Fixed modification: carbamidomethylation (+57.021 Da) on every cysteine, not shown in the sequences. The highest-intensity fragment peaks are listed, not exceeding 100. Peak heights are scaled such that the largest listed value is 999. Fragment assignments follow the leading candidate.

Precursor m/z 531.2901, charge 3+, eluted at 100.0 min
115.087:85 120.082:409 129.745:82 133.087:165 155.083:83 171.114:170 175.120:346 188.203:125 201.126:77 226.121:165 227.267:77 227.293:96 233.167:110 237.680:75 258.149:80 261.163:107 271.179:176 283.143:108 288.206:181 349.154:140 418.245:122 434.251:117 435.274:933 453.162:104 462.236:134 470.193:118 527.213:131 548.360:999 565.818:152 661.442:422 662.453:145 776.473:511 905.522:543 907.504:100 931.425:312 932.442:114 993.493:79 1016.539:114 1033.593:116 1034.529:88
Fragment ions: [(120.082, "immonium F"), (155.083, "int GP"), (171.114, "b2"), (175.120, "y1"), (226.121, "int PQ"), (233.167, "int LF-28"), (258.149, "b3"), (261.163, "int LF"), (271.179, "y2-17"), (283.143, "int GPQ"), (288.206, "y2"), (349.154, "int GSFG"), (418.245, "y3-17"), (435.274, "y3"), (462.236, "b5"), (470.193, "int PQED"), (548.360, "y4"), (565.818, "y9^2+"), (661.442, "y5"), (776.473, "y6"), (905.522, "y7"), (931.425, "b9"), (1016.539, "y8-17")]
First choice: IGSFGPQEDLLFLR
Probability: 0.99
Modified residues: none
Formula: C74H114N18O21
Explained intensity: 78%
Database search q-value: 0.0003
Organism: Homo sapiens

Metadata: Source organism: Homo sapiens. Digestion was done with trypsin. For these measurements the instrument was Q Exactive and fragmentation was done by HCD.